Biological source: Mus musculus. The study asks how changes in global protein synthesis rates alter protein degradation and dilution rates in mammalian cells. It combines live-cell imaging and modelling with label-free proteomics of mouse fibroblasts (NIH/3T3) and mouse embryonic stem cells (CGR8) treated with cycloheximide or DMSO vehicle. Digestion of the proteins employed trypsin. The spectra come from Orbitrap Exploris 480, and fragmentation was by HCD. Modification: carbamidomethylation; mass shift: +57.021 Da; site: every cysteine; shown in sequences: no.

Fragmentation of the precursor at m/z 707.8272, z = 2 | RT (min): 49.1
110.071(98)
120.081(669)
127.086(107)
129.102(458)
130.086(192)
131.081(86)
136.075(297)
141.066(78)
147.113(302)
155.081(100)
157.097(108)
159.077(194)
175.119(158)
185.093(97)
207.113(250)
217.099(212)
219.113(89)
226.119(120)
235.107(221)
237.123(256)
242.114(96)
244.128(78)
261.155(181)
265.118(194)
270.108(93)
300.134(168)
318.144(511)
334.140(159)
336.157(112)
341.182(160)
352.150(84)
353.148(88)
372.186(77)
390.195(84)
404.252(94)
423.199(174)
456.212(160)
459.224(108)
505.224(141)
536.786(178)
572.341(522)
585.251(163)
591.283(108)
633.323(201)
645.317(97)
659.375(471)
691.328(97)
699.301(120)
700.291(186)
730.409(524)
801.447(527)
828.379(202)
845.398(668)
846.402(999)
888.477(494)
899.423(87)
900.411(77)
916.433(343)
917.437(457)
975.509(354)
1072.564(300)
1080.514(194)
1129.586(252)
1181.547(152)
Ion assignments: y1 +K = 147.113; y2 +N = 261.155; y3 +E = 390.195; y4 +D = 505.224; y5 +K = 633.323; y7 +PD = 845.398; y7^2+ = 423.199; y8 +A = 916.433; b2 +FS = 235.107; b3 +T = 336.157; y1-H2O = 129.102; y1-NH3 = 130.086; y2-NH3 = 244.128; y3-H2O = 372.186; y7-NH3 = 828.379; b2-H2O = 217.099; b3-H2O = 318.144; a2 = 207.113; internal STY-H2O = 334.140; internal PDK = 341.182; internal STY = 352.150; internal PDKDE = 585.251; imm(F) = 120.081; imm(Y) = 136.075
Ranking:
1. FSTYAPDKDENK [very high, 99%]
Error: -1.0 ppm
Matched intensity: 41%
Cleavages seen: 9 of 11
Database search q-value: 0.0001
Protein: Zinc finger CCCH domain-containing protein 15 (Zc3h15, Q3TIV5)
Protein positions: 355-366
Organism: Mus musculus
Order not shown by the fragments: F1-S2, P6-D7